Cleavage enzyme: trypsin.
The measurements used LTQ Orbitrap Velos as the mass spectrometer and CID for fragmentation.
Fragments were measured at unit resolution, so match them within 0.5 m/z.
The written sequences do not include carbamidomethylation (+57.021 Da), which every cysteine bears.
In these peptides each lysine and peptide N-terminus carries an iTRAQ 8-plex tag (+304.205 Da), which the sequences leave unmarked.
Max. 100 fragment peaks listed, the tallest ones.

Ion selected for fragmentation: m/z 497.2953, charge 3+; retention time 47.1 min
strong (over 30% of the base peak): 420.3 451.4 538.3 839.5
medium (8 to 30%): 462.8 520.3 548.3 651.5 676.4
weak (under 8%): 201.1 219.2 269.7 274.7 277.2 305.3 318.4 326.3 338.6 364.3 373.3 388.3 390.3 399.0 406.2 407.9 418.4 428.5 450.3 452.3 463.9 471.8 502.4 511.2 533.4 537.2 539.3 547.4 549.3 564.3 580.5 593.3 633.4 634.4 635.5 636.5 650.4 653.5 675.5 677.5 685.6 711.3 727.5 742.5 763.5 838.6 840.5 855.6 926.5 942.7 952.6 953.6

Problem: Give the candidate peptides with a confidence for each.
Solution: IEEYISK
Estimated probability: 0.99

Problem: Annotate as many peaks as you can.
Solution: 451.4 -> y1 | 538.3 -> y2 | 269.7 -> y2^2 | 651.5 -> y3 | 326.3 -> y3^2 | 418.4 -> b1 | 547.4 -> b2 | 676.4 -> b3 | 839.5 -> b4 | 420.3 -> b4^2 | 952.6 -> b5 | 633.4 -> y3-18 | 520.3 -> b6^2 or y2-18 | 452.3 -> y1 13C | 539.3 -> y2 13C | 634.4 -> y3-18 13C | 677.5 -> b3 13C | 840.5 -> b4 13C | 953.6 -> b5 13C

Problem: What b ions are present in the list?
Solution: b1, b2, b3, b4 and b5.